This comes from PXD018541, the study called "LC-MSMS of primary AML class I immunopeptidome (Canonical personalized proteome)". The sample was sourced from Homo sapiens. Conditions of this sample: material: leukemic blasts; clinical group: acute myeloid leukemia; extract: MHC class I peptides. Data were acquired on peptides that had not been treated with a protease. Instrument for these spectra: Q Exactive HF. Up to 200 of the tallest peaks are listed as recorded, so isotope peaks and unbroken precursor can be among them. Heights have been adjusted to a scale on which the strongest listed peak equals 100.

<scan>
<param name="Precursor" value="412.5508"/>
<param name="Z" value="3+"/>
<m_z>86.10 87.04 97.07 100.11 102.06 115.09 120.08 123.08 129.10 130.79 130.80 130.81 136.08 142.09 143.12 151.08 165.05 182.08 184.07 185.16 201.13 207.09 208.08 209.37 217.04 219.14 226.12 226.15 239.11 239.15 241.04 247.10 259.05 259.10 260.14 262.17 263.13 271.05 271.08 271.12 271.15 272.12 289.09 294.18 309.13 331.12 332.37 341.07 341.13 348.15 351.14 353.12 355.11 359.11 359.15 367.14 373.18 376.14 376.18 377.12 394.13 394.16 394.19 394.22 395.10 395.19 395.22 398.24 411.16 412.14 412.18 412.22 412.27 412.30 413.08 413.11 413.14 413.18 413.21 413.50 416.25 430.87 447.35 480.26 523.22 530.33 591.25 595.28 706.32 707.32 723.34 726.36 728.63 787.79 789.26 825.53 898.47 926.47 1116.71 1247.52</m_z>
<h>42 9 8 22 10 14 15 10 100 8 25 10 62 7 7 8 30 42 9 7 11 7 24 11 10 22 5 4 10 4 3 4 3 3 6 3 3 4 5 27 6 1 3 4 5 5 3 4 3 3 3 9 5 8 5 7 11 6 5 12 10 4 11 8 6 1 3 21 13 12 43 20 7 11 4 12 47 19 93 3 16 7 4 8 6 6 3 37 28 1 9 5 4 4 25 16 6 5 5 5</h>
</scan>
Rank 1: KSLSPQDRAAY
How sure: 99%
Molecular formula: C53H86N16O18 | Calculated mass: 1234.6306 Da | Error: -0.0 ppm | Share of listed intensity explained: 21% | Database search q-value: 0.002 | Protein: Nucleolar transcription factor 1 (UBTF, P17480) | Protein positions: 635-645 | Organism: Homo sapiens
Identified fragments: 86.10 (imm L/I), 136.08 (imm Y), 182.08 (y1), 398.24 (b4-H2O), 416.25 (b4), 480.26 (y4), 595.28 (y5), 706.32 (y6-NH3), 707.32 (y6-NH3 iso1), 723.34 (y6)